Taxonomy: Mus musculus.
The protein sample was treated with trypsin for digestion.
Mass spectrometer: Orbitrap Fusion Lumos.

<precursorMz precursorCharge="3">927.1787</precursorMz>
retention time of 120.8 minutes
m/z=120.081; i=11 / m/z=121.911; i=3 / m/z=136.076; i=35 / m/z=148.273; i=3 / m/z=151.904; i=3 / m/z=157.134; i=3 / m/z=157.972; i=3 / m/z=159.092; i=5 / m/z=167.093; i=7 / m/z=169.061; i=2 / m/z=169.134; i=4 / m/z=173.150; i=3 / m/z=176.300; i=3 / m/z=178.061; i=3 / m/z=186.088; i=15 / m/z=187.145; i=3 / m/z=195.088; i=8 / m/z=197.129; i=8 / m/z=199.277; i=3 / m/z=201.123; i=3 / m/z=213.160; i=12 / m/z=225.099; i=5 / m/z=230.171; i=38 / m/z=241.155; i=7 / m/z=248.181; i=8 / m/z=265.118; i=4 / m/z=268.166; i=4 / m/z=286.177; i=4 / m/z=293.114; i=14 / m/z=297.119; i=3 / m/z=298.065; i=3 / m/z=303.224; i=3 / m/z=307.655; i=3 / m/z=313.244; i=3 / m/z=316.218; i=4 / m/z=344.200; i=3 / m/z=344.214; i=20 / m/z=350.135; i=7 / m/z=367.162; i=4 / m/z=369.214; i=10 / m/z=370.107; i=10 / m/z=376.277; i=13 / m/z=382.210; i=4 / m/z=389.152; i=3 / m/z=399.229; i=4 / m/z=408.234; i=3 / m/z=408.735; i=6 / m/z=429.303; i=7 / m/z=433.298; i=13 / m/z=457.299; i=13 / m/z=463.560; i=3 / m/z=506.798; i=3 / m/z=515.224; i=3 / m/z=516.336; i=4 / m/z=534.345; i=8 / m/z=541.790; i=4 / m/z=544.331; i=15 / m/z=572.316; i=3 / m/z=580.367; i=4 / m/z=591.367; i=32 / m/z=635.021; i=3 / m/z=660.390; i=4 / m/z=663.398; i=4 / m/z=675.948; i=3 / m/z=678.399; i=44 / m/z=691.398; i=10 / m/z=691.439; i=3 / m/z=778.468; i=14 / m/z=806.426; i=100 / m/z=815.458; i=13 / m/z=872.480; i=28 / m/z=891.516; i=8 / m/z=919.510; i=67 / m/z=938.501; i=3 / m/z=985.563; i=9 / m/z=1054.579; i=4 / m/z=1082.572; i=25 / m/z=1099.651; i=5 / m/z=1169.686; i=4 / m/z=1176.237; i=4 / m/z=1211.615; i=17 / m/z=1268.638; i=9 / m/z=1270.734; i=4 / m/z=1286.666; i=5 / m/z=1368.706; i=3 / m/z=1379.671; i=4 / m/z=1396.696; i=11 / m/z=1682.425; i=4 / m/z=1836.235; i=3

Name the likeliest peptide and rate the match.
(+229.16)-NLSFDIYEGQITALLGHSGTGK(+229.16) 0.99

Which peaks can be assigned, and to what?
{"120.08": "immonium F", "136.08": "immonium Y", "167.09": "int GH-CO", "186.09": "int GQ", "195.09": "int GH", "201.12": "int LS", "225.10": "int HS", "230.17": "cleaved tag", "265.12": "int YE-CO", "268.17": "int ITA-H2O", "286.18": "int ITA", "293.11": "int YE", "316.22": "a1", "344.21": "b1", "350.14": "int SFD", "376.28": "y1", "399.23": "y6-H2O^2", "408.23": "y6^2", "429.30": "a2", "433.30": "y2", "457.30": "b2", "516.34": "a3", "534.35": "y3", "544.33": "b3", "591.37": "y4", "660.39": "y5-H2O", "678.40": "y5", "691.40": "b4", "806.43": "b5", "815.46": "y6", "872.48": "y7", "891.52": "a6", "919.51": "b6", "985.56": "y8", "1054.58": "a7", "1082.57": "b7", "1169.69": "y10", "1211.62": "b8", "1268.64": "b9", "1270.73": "y11", "1368.71": "a10", "1379.67": "b10-NH3", "1396.70": "b10"}

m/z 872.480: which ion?
Ion y7 is the peak at m/z 872.480: the last 7 residues (GHSGTGK), charge 1+.